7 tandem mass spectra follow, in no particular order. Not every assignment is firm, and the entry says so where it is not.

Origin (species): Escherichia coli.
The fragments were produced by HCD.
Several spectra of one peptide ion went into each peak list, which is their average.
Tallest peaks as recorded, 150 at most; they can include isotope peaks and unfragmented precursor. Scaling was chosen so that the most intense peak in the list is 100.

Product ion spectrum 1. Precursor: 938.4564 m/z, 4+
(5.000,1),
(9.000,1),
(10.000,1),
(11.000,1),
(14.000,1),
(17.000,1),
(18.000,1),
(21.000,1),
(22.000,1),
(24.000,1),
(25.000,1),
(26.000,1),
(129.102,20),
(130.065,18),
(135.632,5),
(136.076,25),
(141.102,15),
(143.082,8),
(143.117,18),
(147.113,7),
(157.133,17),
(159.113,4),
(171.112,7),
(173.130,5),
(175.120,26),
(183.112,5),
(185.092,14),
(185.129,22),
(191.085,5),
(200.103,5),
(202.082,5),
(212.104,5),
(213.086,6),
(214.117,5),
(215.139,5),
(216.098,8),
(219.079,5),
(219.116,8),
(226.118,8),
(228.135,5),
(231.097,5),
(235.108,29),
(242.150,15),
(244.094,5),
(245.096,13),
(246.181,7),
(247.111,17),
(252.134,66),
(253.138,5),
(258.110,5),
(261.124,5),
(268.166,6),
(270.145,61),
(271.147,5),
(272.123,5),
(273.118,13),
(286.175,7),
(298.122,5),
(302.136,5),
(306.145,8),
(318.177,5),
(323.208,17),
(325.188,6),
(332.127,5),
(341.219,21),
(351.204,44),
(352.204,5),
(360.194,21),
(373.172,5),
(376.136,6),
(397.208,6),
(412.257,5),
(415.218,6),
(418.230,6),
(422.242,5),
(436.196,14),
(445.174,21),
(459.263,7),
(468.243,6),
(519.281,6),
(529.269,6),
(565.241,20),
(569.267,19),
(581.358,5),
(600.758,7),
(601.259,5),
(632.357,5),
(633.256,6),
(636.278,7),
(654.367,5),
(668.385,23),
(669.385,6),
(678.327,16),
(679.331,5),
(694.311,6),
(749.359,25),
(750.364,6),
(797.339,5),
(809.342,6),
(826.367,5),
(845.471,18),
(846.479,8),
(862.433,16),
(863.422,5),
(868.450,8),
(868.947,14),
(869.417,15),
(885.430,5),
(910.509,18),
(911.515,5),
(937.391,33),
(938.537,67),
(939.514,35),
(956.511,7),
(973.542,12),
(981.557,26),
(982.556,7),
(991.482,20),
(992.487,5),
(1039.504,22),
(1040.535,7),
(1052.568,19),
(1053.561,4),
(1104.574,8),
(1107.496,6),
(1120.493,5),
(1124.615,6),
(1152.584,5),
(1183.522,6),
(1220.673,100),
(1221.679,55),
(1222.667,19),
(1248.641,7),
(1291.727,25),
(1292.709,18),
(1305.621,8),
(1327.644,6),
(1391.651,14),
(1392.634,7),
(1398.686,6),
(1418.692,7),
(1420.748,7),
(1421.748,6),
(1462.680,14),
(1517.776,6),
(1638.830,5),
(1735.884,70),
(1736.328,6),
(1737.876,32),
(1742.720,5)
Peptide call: YAAPMM[Oxidation]QQPAQSNAAAPATVPSMEAPAAAEISGHIVR [low, 45%]; alternatively YAAPM[Oxidation]MQQPAQSNAAAPATVPSMEAPAAAEISGHIVR [low, 45%]
Same sequence; the site is what is uncertain.
Taxon: Escherichia coli
Assignments for the first candidate:
imm. Y	136.076
y1	175.120
AAA internal	214.117
b2	235.108
PAT-H2O internal	252.134
PAT-H2O internal isotope	253.138
PAT internal	270.145
PAT internal isotope	271.147
AAE internal	272.123
SNA internal	273.118
b3	306.145
MEA internal	332.127
PMM[Oxidation] internal	376.136
PSME internal	445.174
PAQSNA internal	569.267
y5	581.358
y6	668.385
y6 isotope	669.385
b7	809.342
y17++	868.450
y17++ isotope	868.947
y8	910.509
y8 isotope	911.515
y9	981.557
y9 isotope	982.556
y10	1052.568
y10 isotope	1053.561
y12	1220.673
y12 isotope	1221.679
y12 2nd isotope	1222.667
y13	1291.727
y13 isotope	1292.709
y29-H2O++	1398.686
y14	1420.748
y14 isotope	1421.748
y16	1638.830
y17	1735.884

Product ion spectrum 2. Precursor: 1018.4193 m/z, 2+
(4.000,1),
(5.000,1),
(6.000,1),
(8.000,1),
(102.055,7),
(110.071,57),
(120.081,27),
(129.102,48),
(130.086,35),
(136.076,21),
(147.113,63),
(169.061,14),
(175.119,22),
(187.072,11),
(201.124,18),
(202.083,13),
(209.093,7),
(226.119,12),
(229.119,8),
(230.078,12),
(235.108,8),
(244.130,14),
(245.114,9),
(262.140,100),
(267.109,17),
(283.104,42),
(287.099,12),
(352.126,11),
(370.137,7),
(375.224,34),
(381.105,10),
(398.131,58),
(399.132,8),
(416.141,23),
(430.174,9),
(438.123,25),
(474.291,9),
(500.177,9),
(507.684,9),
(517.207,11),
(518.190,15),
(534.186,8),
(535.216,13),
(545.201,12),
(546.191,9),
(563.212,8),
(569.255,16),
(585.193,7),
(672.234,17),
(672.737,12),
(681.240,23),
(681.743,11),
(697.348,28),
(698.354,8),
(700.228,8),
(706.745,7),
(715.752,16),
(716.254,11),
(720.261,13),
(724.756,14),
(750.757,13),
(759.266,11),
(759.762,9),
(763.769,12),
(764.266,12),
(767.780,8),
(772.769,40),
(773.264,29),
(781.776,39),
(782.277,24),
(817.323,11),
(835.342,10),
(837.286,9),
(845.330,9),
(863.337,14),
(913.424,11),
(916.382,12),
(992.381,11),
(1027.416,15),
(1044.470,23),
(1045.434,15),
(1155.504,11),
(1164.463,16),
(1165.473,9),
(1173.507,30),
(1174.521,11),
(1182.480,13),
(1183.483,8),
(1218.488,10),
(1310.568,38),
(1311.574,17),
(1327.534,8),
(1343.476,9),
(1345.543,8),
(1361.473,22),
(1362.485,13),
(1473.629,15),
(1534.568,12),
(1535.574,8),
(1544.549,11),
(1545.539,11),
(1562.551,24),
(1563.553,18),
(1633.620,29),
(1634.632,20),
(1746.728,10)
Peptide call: EGNDFYHEMTDSNVIDK + a sodium ion in place of a proton (+21.982 Da) (site open) [very high, 99%]
Taxon: Escherichia coli
Assignments:
a1	102.055
imm. H	110.071
imm. F	120.081
y1-H2O	129.102
y1-NH3	130.086
imm. Y	136.076
y1	147.113
b2-H2O	169.061
b2	187.072
ID-CO internal	201.124
SN internal	202.083
ID internal	229.119
ND internal	230.078
y2-H2O	244.130
y2-NH3	245.114
y2	262.140
HE internal	267.109
b3-H2O	283.104
GND internal	287.099
y3	375.224
b4-H2O	398.131
b4-H2O isotope	399.132
b4	416.141
YHE internal	430.174
y4	474.291
a5	535.216
b5-H2O	545.201
b5	563.212
b11-H2O++	672.234
b11-H2O++ isotope	672.737
b11++	681.240
b11++ isotope	681.743
b12-H2O++	715.752
b12-H2O++ isotope	716.254
b12++	724.756
b13-H2O++	772.769
b13-H2O++ isotope	773.264
b13++	781.776
b13++ isotope	782.277
a7	835.342
b7-H2O	845.330
b7	863.337
y8	913.424
y15-H2O++	916.382
b8	992.381
y9	1044.470
y10-H2O	1155.504
y10	1173.507
y10 isotope	1174.521
y11	1310.568
y11 isotope	1311.574
b11	1361.473
b11 isotope	1362.485
y12	1473.629
a13	1534.568
a13 isotope	1535.574
b13-H2O	1544.549
b13-H2O isotope	1545.539
b13	1562.551
b13 isotope	1563.553

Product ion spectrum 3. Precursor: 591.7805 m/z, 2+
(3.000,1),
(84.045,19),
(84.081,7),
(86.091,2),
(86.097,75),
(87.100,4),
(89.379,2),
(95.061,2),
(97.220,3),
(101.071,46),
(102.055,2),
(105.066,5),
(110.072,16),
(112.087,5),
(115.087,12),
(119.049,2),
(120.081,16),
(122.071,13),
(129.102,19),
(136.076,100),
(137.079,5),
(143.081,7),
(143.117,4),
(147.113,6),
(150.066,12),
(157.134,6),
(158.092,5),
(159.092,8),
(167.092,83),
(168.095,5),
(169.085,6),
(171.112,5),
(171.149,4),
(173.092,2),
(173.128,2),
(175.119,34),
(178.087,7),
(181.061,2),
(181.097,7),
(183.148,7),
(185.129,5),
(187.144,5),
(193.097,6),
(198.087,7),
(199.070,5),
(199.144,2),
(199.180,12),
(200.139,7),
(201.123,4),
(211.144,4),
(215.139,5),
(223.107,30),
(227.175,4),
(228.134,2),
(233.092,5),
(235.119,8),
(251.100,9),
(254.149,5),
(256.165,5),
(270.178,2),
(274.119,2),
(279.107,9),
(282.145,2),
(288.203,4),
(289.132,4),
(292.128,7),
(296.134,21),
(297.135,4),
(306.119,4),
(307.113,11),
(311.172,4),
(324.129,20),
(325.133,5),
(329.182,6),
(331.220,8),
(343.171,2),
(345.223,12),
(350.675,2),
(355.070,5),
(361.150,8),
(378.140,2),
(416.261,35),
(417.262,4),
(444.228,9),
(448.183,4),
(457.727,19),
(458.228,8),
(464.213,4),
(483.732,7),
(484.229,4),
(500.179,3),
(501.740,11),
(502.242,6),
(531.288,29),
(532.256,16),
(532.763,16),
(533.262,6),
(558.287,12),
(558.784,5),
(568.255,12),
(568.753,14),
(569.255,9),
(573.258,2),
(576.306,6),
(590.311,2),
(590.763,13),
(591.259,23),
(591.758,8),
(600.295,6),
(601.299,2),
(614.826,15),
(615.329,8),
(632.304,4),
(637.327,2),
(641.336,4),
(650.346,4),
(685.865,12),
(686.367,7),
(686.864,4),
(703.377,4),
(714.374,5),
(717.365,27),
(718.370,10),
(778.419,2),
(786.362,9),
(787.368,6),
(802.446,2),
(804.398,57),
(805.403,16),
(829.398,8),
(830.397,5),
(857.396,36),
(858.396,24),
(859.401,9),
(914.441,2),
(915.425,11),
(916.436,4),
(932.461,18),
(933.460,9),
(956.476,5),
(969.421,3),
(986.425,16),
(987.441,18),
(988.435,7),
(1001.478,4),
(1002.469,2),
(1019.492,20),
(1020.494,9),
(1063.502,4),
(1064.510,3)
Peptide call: YSQSWDAGLR [very high, 99%]
Mods: none; Taxon: Escherichia coli; Order taken from the database: none
Assignments:
imm. Q-NH3	84.045
imm. L/I	86.097
imm. L/I isotope	87.100
imm. Q	101.071
imm. R-NH3	112.087
imm. Y	136.076
imm. Y isotope	137.079
GL-CO internal	143.117
y1-NH3	158.092
imm. W	159.092
GL internal	171.112
y1	175.119
a2	223.107
b2-H2O	233.092
b2	251.100
SW internal	274.119
y2	288.203
y3	345.223
y6-NH3++	350.675
b3-H2O	361.150
y4	416.261
y4 isotope	417.262
b4-H2O	448.183
y8-H2O++	457.727
y8-H2O++ isotope	458.228
y9-NH3++	501.740
y9-NH3++ isotope	502.242
y5	531.288
y6	717.365
y6 isotope	718.370
y7	804.398
y7 isotope	805.403
y8-H2O	914.441
y8-NH3	915.425
y8-NH3 isotope	916.436
y8	932.461
y8 isotope	933.460
y9-H2O	1001.478
y9-NH3	1002.469
y9	1019.492
y9 isotope	1020.494

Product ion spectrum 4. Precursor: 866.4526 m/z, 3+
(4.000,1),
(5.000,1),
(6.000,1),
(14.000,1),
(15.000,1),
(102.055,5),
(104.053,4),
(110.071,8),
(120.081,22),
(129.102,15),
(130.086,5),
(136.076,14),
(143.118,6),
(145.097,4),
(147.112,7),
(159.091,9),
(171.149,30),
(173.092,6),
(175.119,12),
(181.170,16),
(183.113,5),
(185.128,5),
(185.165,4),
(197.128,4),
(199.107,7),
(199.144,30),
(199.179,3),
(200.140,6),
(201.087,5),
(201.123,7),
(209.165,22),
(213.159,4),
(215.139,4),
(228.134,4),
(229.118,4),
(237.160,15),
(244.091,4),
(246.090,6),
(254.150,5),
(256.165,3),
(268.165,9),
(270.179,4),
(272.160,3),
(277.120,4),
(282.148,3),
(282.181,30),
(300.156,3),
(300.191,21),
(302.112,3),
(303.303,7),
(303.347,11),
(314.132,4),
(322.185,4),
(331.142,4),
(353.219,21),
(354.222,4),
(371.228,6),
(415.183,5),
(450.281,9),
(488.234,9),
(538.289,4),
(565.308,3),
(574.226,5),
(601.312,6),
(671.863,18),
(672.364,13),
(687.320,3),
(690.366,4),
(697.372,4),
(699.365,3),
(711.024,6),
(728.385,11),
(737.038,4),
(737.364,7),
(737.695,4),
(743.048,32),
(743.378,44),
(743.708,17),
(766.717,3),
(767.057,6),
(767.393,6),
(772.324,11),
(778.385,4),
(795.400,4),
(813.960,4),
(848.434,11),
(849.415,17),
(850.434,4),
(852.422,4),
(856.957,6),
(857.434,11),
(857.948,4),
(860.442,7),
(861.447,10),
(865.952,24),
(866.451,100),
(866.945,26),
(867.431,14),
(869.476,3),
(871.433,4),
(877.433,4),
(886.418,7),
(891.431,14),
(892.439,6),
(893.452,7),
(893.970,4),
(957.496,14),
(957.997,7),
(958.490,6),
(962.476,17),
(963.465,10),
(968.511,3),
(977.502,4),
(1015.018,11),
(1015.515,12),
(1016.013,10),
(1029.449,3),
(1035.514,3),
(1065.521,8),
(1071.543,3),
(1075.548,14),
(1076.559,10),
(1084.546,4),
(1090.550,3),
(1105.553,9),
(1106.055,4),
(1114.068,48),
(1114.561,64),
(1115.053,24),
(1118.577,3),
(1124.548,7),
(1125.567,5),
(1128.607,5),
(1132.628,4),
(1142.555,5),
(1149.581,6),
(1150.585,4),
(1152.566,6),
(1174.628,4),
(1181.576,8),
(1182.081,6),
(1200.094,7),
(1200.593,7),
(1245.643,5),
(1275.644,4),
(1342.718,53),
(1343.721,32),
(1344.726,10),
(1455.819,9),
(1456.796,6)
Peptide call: VVTAPTN[Deamidated]GAC[Carbamidomethyl]GIIPAVLAYYDKFR [very high, 99%]
Mods: deamidation on N7 and carbamidomethylation on C10; Taxon: Escherichia coli; Order taken from the database: G8-A9, C10-G11
Assignments:
imm. F	120.081
imm. Y	136.076
TA-CO internal	145.097
a2	171.149
TA internal	173.092
y1	175.119
VT-H2O internal	183.113
LA internal	185.128
VL-CO internal	185.165
PT internal	199.107
b2	199.144
VT internal	201.123
VL internal	213.159
N[Deamidated]GA internal	244.091
VTA-H2O internal	254.150
PAV internal	268.165
VTA internal	272.160
b3-H2O	282.181
b3	300.191
PTN[Deamidated] internal	314.132
y2	322.185
C[Carbamidomethyl]GI internal	331.142
b4-H2O	353.219
b4-H2O isotope	354.222
b4	371.228
y3	450.281
y8++	538.289
y4	565.308
y11++	671.863
y11++ isotope	672.364
y5	728.385
y21+++	766.717
y21+++ isotope	767.057
y21+++ 2nd isotope	767.393
b9-NH3	795.400
precursor-H2O+++	860.442
precursor+++	866.451
y6	891.431
y6 isotope	892.439
y15++	893.452
y17++	957.496
y17++ isotope	957.997
y17++ 2nd isotope	958.490
y7	962.476
y7 isotope	963.465
y18++	1015.018
y18++ isotope	1015.515
y18++ 2nd isotope	1016.013
b11	1029.449
y19++	1065.521
y8	1075.548
y8 isotope	1076.559
y20-NH3++	1105.553
y20-NH3++ isotope	1106.055
y20++	1114.068
a12	1114.561
b12-H2O	1124.548
b12-H2O isotope	1125.567
b12	1142.555
y21++	1149.581
y9	1174.628
y22++	1200.094
y22++ isotope	1200.593
y10	1245.643
y11	1342.718
y11 isotope	1343.721
y11 2nd isotope	1344.726
y12	1455.819

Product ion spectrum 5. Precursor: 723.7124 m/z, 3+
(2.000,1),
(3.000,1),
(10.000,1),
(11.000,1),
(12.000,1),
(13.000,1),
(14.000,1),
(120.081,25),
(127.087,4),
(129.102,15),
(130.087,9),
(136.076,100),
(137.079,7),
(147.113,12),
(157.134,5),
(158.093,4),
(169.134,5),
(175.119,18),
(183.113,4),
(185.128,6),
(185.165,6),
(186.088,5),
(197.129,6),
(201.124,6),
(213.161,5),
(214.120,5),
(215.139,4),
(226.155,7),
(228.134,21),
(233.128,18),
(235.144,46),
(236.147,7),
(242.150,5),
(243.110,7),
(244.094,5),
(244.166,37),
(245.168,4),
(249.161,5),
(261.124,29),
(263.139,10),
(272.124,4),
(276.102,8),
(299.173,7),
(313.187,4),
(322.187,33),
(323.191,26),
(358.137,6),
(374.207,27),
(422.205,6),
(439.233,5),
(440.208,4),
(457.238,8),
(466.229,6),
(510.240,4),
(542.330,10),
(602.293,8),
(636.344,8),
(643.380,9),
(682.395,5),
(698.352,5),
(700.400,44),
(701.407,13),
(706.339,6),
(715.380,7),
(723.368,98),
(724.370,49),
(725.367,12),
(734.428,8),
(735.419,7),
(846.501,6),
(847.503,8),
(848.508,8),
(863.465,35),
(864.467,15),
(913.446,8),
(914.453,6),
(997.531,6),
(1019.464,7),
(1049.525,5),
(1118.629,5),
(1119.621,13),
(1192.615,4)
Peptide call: YVPYLVNQDTLYGTGQLPK [very high, 99%]
Mods: none; Taxon: Escherichia coli; Order taken from the database: Y1-V2, P3-L5, V6-Q8, D9-L11, G15-L17
Assignments:
y1-H2O	129.102
y1-NH3	130.087
imm. Y	136.076
imm. Y isotope	137.079
y1	147.113
GQ-CO internal	158.093
VP-CO internal	169.134
LV-CO internal	185.165
GQ internal	186.088
VP internal	197.129
LV internal	213.161
VN internal	214.120
TL internal	215.139
y2-H2O	226.155
PY-CO internal	233.128
a2	235.144
a2 isotope	236.147
QL internal	242.150
NQ internal	243.110
QD internal	244.094
y2	244.166
y2 isotope	245.168
PY internal	261.124
b2	263.139
GQL internal	299.173
y6-H2O++	313.187
NQD internal	358.137
PYL internal	374.207
y5	542.330
b5	636.344
y6	643.380
y7-H2O	682.395
y7	700.400
y7 isotope	701.407
PYLVNQ internal	715.380
y8	863.465
y8 isotope	864.467
y11	1192.615

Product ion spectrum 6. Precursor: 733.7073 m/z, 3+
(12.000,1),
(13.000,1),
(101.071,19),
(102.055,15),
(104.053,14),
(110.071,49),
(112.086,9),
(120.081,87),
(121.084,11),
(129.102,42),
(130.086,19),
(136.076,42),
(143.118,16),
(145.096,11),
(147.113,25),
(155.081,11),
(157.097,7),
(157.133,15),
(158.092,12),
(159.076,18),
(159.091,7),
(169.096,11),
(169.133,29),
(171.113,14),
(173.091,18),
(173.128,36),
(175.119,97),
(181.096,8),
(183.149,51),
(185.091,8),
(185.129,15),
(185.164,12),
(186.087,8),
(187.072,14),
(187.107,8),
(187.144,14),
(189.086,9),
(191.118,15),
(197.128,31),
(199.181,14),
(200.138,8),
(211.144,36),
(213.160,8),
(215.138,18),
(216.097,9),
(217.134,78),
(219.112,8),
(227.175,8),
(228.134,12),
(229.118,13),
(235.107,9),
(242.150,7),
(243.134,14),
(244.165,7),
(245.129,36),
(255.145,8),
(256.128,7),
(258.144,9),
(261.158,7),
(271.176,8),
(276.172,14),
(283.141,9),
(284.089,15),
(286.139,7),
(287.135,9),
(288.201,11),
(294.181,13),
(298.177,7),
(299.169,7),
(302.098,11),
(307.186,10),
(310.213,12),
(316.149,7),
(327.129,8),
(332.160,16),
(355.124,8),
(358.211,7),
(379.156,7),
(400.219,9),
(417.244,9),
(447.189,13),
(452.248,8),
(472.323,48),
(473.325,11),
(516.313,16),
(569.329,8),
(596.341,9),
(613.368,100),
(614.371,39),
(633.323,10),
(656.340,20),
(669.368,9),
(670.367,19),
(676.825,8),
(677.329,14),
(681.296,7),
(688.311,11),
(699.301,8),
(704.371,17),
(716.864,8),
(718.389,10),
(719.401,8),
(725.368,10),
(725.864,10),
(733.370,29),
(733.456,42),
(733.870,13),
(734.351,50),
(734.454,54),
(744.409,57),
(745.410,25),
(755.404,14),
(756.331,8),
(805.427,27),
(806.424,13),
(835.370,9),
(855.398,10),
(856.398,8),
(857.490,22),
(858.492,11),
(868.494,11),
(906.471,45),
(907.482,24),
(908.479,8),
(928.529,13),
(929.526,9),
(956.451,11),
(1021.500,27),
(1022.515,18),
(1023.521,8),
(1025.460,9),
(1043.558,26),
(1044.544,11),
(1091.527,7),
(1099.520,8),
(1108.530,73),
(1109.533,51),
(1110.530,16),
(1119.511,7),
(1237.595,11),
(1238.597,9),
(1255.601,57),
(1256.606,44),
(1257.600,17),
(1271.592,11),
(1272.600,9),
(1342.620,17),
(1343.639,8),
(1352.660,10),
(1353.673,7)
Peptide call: ATTNSSHGVTSIDAIMPVLER [very high, 99%]
Mods: none; Taxon: Escherichia coli; Order taken from the database: A1-T2, T3-N4, S5-H7, S11-I12, L19-E20
Assignments:
imm. E	102.055
imm. M	104.053
imm. H	110.071
imm. R-NH3	112.086
a2	145.096
b2-H2O	155.081
y1-NH3	158.092
b2	173.091
y1	175.119
b3-H2O	256.128
GVT internal	258.144
y2-NH3	287.135
y5-H2O++	298.177
y5++	307.186
PVL internal	310.213
SID internal	316.149
y3-NH3	400.219
y3	417.244
y4	516.313
y5-NH3	596.341
y5	613.368
y5 isotope	614.371
b7-H2O	681.296
b7	699.301
y6	744.409
y6 isotope	745.410
b8	756.331
b9	855.398
b9 isotope	856.398
y7	857.490
y7 isotope	858.492
y17++	906.471
y8	928.529
y8 isotope	929.526
b10	956.451
b11-H2O	1025.460
y9	1043.558
y9 isotope	1044.544
b13	1271.592
b13 isotope	1272.600
b14	1342.620
b14 isotope	1343.639

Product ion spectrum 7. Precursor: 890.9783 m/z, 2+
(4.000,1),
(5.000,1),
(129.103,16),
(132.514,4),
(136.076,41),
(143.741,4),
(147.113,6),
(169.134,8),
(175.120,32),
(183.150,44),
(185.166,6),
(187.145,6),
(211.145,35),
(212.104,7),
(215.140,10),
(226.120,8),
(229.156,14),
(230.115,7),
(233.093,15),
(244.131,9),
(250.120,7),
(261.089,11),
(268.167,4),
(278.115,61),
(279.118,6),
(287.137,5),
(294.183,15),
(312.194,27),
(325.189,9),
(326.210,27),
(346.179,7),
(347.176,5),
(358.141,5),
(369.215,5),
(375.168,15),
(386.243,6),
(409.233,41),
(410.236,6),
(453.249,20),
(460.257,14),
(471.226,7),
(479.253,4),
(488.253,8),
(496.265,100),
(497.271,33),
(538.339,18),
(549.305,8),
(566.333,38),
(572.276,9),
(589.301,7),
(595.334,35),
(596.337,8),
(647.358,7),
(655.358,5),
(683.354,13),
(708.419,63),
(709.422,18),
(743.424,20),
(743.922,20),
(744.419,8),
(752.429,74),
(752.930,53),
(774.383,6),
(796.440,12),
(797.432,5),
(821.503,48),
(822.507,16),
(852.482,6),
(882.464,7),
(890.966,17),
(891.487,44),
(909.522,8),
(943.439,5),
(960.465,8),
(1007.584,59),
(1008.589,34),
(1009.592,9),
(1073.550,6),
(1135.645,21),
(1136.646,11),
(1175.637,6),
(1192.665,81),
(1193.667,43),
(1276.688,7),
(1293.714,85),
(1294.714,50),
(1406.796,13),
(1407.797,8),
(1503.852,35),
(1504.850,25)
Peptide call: YNPLTGQWILVSPHR [very high, 99%]
Mods: none; Taxon: Escherichia coli; Order taken from the database: Y1-N2, P13-H14
Assignments:
imm. Y	136.076
y1	175.120
PL-CO internal	183.150
LT-CO internal	187.145
PL internal	211.145
NP internal	212.104
LT internal	215.140
a2	250.120
b2-NH3	261.089
b2	278.115
b2 isotope	279.118
TGQ internal	287.137
PLT-H2O internal	294.183
PLT internal	312.194
NPL internal	325.189
a3	347.176
b3-NH3	358.141
PLTG internal	369.215
b3	375.168
y3	409.233
y3 isotope	410.236
a4	460.257
b4-NH3	471.226
b4	488.253
y4	496.265
PLTGQ internal	497.271
b5-NH3	572.276
b5	589.301
y5	595.334
y5 isotope	596.337
y11++	647.358
PLTGQW internal	683.354
y6	708.419
y6 isotope	709.422
y13-H2O++	743.424
y13-H2O++ isotope	743.922
y13-H2O++ 2nd isotope	744.419
y13++	752.429
y13++ isotope	752.930
b7	774.383
y7	821.503
y7 isotope	822.507
precursor-NH3++	882.464
b8-NH3	943.439
b8	960.465
y8	1007.584
y8 isotope	1008.589
y8 2nd isotope	1009.592
b9	1073.550
y9	1135.645
y9 isotope	1136.646
y10-NH3	1175.637
y10	1192.665
y10 isotope	1193.667
y11-NH3	1276.688
y11	1293.714
y11 isotope	1294.714
y12	1406.796
y12 isotope	1407.797
y13	1503.852
y13 isotope	1504.850